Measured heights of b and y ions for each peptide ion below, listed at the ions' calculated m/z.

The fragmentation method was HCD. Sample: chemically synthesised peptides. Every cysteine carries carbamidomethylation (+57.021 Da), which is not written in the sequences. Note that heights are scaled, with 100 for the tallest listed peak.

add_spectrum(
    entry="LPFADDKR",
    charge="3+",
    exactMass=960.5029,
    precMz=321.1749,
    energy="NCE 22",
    peak_list={152.11: (2, "y2(2+)"), 175.12: (3, "y1"), 209.62: (32, "y3(2+)"), 211.14: (2, "b2"), 302.66: (3, "y5(2+)"), 303.21: (19, "y2"), 376.19: (22, "y6(2+)"), 418.24: (3, "y3"), 424.72: (100, "y7(2+)"), 533.27: (7, "y4"), 544.28: (4, "b5"), 604.30: (26, "y5"), 751.37: (16, "y6")}
)

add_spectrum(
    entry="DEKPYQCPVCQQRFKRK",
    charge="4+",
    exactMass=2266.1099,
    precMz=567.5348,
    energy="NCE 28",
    peak_list={245.08: (7, "b2"), 373.17: (2, "b3"), 381.18: (9, "b6(2+)"), 449.59: (13, "y10(3+)"), 461.19: (7, "b7(2+)"), 495.80: (1, "y7(2+)"), 502.93: (5, "y11(3+)"), 575.82: (14, "y8(2+)"), 625.35: (8, "y9(2+)"), 632.32: (10, "y14(3+)"), 633.29: (5, "b5"), 673.88: (100, "y10(2+)"), 675.02: (11, "y15(3+)"), 753.89: (25, "y11(2+)"), 761.35: (10, "b6"), 817.92: (2, "y12(2+)"), 921.38: (3, "b7")}
)

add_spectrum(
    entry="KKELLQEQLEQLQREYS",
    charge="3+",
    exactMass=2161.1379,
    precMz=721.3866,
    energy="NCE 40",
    peak_list={106.05: (25, "y1"), 129.10: (100, "b2(2+)"), 257.20: (33, "b2"), 269.11: (22, "y2"), 306.71: (4, "b5(2+)"), 386.24: (19, "b3"), 435.26: (16, "b7(2+)"), 499.32: (35, "b4"), 554.26: (59, "y4"), 555.83: (5, "b9(2+)"), 612.41: (47, "b5"), 682.32: (87, "y5"), 740.47: (29, "b6"), 795.40: (94, "y6"), 869.51: (35, "b7"), 923.46: (97, "y7"), 997.57: (24, "b8"), 1052.50: (78, "y8"), 1110.65: (7, "b9"), 1165.58: (37, "y9"), 1293.64: (6, "y10")}
)

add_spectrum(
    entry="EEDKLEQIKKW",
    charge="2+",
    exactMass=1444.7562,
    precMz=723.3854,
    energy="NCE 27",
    peak_list={333.19: (57, "y2"), 461.29: (21, "y3"), 536.83: (19, "y8(2+)"), 574.37: (8, "y4"), 594.34: (23, "y9(2+)"), 615.30: (14, "b5"), 621.34: (100, "b10(2+)"), 744.34: (12, "b6"), 831.47: (15, "y6"), 944.56: (18, "y7"), 985.48: (24, "b8"), 1113.58: (26, "b9")}
)